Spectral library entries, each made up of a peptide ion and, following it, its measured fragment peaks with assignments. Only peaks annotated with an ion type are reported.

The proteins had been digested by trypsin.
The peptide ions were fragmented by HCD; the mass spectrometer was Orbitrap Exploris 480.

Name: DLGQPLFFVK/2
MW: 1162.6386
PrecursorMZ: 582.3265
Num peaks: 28
120.081 10 immonium F
129.102 11 y1-H2O
130.086 6 y1-NH3
147.113 9 y1
171.113 2 internal LG
183.149 7 internal PL-CO
186.088 9 internal GQ
201.123 100 a2
211.144 12 internal PL
229.118 36 b2
246.181 6 y2
261.161 2 internal LF
268.130 2 b3-H2O
286.139 6 b3
295.145 5 internal FF
358.212 14 internal PLF
375.734 6 y6²⁺
393.249 10 y3
396.225 2 internal LGQP
414.201 2 b4
505.282 14 internal PLFF
540.318 11 y4
604.353 6 internal PLFFV
653.399 4 y5
750.455 52 y6
861.492 4 y7-NH3
918.505 2 y8-NH3
935.535 16 y8
P(correct): 99%

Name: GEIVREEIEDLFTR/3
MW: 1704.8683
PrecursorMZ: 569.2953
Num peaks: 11
120.081 100 immonium F
159.077 39 a2
175.118 24 y1
187.072 35 b2
423.235 36 y3
536.322 36 y4
651.345 34 y5
654.332 16 y10²⁺
751.404 12 y12-H2O²⁺
760.412 58 y12²⁺
813.414 40 b7
P(correct): 98%

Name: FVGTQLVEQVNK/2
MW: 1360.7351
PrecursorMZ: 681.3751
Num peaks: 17
120.081 100 immonium F
129.102 57 y1-H2O
130.086 24 y1-NH3
147.113 50 y1
219.149 95 a2
247.144 25 b2
261.155 18 y2
304.165 9 b3
357.177 9 internal VEQ
405.209 10 b4
470.267 13 y8-H2O²⁺
488.286 12 y4
617.325 24 y5
716.394 20 y6
829.484 20 y7
957.528 10 y8
1115.603 40 y10
P(correct): 99%